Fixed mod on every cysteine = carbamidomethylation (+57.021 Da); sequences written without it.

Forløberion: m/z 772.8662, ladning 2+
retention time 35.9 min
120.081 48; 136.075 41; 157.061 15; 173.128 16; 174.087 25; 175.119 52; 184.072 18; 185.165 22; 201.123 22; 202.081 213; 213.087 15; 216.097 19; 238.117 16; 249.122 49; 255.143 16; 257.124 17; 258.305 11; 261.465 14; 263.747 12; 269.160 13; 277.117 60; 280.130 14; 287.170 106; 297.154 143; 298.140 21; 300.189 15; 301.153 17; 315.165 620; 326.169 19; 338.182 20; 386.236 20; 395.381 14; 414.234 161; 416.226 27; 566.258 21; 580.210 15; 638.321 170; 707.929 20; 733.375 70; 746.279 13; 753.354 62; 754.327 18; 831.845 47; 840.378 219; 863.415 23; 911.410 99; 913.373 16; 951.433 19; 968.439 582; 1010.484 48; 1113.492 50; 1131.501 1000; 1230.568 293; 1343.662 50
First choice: NSLVYGASDSNVYR (prob. 0.99)
Precursor mass error: -5.7 ppm
Intensity explained: 85%
Organism: Homo sapiens
Neutral mass: 1543.718 Da
Peak identities:
175.119 y_1
338.182 y_2
638.321 y_5
753.354 y_6
840.378 y_7
911.410 y_8
968.439 y_9
1131.501 y_10
566.258 y_10(2+)
1230.568 y_11
1343.662 y_12
202.081 b_2
315.165 b_3
414.234 b_4
1113.492 y_10-18
184.072 b_2-18
297.154 b_3-18
298.140 b_3-17
174.087 a_2
287.170 a_3
386.236 a_4
173.128 int. SL-28
201.123 int. SL
216.097 int. GAS
300.189 int. SLV
136.075 Y immonium

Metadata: organism=Homo sapiens. Precursors were fragmented using HCD.